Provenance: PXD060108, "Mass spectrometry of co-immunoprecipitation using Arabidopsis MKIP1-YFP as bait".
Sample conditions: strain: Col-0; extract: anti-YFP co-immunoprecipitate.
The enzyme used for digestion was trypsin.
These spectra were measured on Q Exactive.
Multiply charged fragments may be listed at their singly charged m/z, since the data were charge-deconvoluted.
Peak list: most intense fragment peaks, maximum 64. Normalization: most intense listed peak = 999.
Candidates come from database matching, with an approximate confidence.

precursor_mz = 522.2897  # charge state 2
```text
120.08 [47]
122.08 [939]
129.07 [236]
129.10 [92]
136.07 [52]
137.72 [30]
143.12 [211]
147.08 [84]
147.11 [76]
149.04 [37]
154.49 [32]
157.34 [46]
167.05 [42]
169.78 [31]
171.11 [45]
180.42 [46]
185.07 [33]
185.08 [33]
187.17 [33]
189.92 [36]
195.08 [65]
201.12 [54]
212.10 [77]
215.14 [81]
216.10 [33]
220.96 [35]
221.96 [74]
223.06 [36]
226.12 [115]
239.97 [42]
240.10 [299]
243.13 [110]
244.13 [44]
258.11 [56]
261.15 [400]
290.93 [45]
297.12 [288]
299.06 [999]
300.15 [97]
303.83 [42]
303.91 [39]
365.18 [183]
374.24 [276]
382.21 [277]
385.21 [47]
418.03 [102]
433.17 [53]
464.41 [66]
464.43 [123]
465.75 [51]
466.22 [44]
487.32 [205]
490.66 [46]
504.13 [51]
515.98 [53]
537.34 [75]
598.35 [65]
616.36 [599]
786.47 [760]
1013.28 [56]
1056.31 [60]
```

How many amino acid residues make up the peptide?
Peptide length = 9 residues.

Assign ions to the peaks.
129.10 y_1-H2O
147.11 y_1
240.10 b_2-H2O
244.13 y_2-NH3
258.11 b_2
261.15 y_2
297.12 b_3-H2O
300.15 internal-GIE
374.24 y_3
487.32 y_4
598.35 y_5-H2O
616.36 y_5
786.47 y_7

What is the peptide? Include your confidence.
#1 EQGIEILNK, probability 99%

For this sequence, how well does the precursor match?
Error -1.0 ppm vs. calculated m/z 522.2902.

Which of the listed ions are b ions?
b2.